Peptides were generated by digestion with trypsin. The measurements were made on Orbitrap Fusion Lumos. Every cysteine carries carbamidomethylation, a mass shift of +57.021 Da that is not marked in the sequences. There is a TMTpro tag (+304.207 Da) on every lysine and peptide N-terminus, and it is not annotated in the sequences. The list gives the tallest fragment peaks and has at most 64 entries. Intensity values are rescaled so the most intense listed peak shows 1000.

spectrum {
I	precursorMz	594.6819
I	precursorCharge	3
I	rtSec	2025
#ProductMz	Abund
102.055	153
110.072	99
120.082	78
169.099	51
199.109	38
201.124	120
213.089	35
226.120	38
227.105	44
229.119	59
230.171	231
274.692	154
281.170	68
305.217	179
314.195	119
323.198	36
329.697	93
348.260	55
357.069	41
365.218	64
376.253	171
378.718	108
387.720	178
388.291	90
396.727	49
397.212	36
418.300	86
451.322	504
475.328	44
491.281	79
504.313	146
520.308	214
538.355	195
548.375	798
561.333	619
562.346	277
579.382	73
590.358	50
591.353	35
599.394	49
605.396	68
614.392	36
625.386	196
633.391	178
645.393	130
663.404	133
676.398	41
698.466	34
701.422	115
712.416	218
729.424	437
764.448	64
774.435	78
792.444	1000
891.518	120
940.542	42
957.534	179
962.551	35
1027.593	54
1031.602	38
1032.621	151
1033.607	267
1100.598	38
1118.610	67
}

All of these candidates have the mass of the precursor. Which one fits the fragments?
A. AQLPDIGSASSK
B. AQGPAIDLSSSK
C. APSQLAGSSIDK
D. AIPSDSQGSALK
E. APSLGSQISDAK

AQGPAIDLSSSK, labeled B.

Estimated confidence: almost certain
Peak assignments: 226.120 (GPA internal), 305.217 (intact tag), 348.260 (a1), 376.253 (b1), 397.212 (PAID internal), 451.322 (y1), 504.313 (b2), 538.355 (y2), 561.333 (b3), 625.386 (y3), 712.416 (y4), 729.424 (b5), 891.518 (precursor(2+)), 957.534 (b7)